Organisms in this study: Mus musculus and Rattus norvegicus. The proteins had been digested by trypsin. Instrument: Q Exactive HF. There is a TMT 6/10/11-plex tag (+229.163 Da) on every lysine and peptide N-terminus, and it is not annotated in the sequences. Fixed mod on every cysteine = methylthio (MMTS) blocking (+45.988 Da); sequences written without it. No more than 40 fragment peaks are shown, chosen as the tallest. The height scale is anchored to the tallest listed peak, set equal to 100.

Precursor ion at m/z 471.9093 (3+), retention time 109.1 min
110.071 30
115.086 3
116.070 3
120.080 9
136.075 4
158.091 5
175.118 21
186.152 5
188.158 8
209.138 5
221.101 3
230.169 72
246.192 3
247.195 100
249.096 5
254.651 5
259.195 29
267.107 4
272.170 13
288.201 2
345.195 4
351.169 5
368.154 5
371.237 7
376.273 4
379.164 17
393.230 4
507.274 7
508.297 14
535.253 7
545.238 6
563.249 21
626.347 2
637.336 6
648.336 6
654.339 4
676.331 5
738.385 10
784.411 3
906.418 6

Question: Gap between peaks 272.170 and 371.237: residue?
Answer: Delta = 99.067; match: valine (V) (residue mass 99.068).

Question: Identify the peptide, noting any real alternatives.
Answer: CPSITEHVPR
Confidence in the match: almost certain

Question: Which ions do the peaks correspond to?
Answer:
- imm. H, 110.071
- y1-NH3, 158.091
- y1, 175.118
- cleaved tag, 230.169
- y4^2, 254.651
- y2, 272.170
- a1, 351.169
- internal-TEH, 368.154
- y3, 371.237
- b1, 379.164
- y4, 508.297
- a3, 535.253
- b3-H2O, 545.238
- b3, 563.249
- y5, 637.336
- a4, 648.336
- b4, 676.331
- y6, 738.385
- b6, 906.418

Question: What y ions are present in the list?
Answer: y1, y2, y3, y4, y5 and y6.

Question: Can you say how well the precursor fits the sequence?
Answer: Using the theoretical m/z of 471.9109, one obtains an error of -3.3 ppm.

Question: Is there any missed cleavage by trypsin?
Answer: No site was missed.

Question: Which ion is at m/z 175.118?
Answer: The peak at m/z 175.118 belongs to y1, i.e. the last residue (R), charge 1+.